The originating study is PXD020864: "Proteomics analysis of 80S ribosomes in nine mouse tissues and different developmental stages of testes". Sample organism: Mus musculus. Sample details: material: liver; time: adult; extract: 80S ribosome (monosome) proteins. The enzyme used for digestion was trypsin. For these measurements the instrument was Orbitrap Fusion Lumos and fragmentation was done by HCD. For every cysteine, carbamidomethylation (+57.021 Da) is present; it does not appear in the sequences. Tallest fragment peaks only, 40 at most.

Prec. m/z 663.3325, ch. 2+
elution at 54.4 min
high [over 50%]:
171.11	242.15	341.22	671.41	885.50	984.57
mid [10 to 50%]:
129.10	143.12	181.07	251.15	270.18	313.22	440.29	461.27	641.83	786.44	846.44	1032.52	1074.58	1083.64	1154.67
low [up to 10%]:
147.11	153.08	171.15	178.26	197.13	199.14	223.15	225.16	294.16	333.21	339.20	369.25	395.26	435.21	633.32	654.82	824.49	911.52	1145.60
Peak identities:
ion	m/z
y(1) +K	147.11
y(6)	633.32
y(8) +NV	846.44
y(9) +W	1032.52
y(10) +L	1145.60
b(1) +[+43.0058]-H	181.07
b(2) +L	294.16
y(1)-H2O	129.10
a(1)	153.08
precursor-NH3^2	654.82
Candidates, best first:
- [+43.0058]-HLWNVDVQGSK (prob. 40%)
Neutral mass: 1324.650 Da